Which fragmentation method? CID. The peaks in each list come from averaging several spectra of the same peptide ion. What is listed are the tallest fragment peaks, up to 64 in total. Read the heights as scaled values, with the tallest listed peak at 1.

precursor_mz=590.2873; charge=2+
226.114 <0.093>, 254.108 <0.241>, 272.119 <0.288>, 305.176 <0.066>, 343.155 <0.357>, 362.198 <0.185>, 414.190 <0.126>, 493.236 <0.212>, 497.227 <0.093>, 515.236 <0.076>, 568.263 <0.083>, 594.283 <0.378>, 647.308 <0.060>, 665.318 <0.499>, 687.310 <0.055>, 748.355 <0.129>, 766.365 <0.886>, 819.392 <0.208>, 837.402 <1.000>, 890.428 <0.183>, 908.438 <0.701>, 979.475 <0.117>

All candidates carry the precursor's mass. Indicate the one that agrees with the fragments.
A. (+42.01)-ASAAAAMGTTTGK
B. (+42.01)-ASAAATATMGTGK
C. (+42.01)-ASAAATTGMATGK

Choose B, (+42.01)-ASAAATATMGTGK.

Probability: 0.99
Matched peaks: y9 at 837.402, y8 at 766.365, y10 at 908.438, y7 at 665.318, y6 at 594.283, b4 at 343.155, b3 at 272.119, b3-H2O at 254.108, y5 at 493.236, y9-H2O at 819.392, y4 at 362.198, y10-H2O at 890.428, y8-H2O at 748.355, b5 at 414.190, y11 at 979.475, b6-H2O at 497.227, b7-H2O at 568.263, b6 at 515.236, y3 at 305.176, y7-H2O at 647.308, b8 at 687.310